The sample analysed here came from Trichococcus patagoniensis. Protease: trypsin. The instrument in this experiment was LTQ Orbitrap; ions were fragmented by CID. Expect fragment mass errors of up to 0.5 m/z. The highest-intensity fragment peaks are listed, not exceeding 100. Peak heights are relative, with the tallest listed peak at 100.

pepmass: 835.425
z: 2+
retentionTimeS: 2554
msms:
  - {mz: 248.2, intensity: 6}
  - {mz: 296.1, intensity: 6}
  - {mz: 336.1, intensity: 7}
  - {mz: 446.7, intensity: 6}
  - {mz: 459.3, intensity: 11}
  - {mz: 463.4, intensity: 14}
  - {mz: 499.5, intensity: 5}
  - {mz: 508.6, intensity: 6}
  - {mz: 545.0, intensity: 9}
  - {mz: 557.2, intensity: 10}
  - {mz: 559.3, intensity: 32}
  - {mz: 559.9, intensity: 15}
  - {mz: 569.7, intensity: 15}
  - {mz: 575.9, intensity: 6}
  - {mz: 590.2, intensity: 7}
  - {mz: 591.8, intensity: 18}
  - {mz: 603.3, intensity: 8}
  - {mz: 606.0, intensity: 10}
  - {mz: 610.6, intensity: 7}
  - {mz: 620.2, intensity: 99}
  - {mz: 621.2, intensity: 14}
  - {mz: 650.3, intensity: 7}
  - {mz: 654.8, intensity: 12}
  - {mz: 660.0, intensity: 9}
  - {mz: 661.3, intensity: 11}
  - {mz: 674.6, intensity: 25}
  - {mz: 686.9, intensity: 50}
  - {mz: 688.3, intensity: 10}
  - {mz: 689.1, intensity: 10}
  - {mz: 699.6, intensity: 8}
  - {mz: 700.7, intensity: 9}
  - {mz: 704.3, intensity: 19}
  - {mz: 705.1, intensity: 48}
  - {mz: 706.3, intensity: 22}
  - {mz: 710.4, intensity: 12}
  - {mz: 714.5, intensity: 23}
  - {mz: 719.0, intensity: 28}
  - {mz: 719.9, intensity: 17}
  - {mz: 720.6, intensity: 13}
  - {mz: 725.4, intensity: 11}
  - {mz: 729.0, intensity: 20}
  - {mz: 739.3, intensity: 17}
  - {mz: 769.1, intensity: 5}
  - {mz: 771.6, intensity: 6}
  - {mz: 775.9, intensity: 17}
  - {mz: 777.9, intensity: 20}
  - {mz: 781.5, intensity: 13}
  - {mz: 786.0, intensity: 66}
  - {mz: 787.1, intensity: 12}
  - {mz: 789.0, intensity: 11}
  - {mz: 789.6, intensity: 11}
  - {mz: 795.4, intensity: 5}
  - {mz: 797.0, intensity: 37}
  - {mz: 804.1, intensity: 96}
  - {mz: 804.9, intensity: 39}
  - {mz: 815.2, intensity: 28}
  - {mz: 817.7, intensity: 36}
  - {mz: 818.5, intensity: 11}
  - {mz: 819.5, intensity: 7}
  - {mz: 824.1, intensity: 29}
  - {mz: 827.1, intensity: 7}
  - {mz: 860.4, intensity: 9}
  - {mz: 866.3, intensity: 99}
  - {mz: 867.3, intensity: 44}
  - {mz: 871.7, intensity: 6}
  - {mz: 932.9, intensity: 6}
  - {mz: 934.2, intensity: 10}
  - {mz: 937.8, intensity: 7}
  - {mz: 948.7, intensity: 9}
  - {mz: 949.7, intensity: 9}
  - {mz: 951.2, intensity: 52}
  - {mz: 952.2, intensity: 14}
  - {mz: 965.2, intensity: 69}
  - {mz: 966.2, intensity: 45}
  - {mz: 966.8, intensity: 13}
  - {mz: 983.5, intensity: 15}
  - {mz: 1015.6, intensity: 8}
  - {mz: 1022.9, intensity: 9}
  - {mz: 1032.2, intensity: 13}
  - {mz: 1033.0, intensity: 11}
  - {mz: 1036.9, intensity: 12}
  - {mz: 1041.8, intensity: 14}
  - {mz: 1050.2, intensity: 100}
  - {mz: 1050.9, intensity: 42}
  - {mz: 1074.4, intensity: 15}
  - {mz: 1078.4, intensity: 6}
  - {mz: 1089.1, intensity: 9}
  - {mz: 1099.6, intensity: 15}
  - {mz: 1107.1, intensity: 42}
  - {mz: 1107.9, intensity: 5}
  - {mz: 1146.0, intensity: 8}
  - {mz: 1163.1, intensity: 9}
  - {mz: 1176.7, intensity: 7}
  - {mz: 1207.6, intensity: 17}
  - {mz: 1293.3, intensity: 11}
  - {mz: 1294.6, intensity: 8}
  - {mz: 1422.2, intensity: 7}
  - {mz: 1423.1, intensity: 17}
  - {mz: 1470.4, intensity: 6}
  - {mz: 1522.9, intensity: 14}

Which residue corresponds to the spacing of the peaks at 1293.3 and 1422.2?
With a residue mass of 129.0, glutamate (E) matches the gap of 128.9.

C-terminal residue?
Lysine (K)

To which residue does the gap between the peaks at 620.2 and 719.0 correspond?
Observed 98.8, residue mass 99.1, matched to valine (V).

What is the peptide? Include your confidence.
  VTFDEIVFVGGEETK - 0.99

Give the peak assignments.
y6: 620.2
y7: 719.0
y8: 866.3
y9: 965.2
y10: 1078.4
y14++: 786.0
b5: 591.8
b6: 705.1
b7: 804.1
b8: 951.2
b9: 1050.2
b12: 1293.3
b13: 1422.2
y5-H2O: 545.0
b9-H2O: 1032.2
y6 13C: 621.2
b6 13C: 706.3
y8 13C: 867.3
b8 13C: 952.2
y9 13C: 966.2
b9-H2O 13C: 1033.0

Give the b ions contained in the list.
b5, b6, b7, b8, b9, b12 and b13.